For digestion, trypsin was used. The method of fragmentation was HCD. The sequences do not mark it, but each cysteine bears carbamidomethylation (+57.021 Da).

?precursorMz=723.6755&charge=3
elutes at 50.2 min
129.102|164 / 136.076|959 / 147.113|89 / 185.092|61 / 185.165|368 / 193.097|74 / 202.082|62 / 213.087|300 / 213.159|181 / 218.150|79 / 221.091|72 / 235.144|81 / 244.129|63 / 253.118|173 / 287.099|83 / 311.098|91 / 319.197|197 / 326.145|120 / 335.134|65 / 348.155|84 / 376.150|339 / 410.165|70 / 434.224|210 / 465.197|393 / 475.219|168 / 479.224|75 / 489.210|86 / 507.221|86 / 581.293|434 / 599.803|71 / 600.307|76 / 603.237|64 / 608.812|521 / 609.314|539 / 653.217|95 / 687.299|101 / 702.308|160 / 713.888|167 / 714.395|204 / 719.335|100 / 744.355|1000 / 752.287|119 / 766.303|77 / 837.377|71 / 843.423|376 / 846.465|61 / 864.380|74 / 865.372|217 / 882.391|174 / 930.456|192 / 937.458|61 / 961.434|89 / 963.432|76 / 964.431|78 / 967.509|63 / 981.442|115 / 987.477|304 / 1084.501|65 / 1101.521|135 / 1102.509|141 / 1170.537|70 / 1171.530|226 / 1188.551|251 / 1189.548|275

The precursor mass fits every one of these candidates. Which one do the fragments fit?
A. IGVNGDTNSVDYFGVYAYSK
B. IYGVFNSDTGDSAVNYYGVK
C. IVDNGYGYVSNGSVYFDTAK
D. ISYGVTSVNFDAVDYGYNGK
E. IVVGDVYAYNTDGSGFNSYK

Selected: C, IVDNGYGYVSNGSVYFDTAK. b and y ions matched: 1 for A, 1 for B, 14 for C, 1 for D and 2 for E.

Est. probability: 99%
Marked peaks: {"y6": 744.36, "imm Y": 136.08, "y5": 581.29, "y7": 843.42, "a2": 185.17, "y9": 987.48, "y11 isotope": 1189.55, "y11": 1188.55, "y11-NH3": 1171.53, "b8-NH3": 865.37, "y4": 434.22, "y3": 319.20, "y8": 930.46, "b2": 213.16, "b8": 882.39, "y1-H2O": 129.10, "b7-NH3": 702.31, "y10": 1101.52, "b7": 719.34, "y1": 147.11, "int DNG": 287.10, "y2": 218.15, "b9-NH3": 964.43, "int GY-CO": 193.10, "b8-H2O": 864.38, "int GY": 221.09, "y11-H2O": 1170.54, "y10-NH3": 1084.50, "int NGY": 335.13, "int GSV": 244.13, "int SN": 202.08}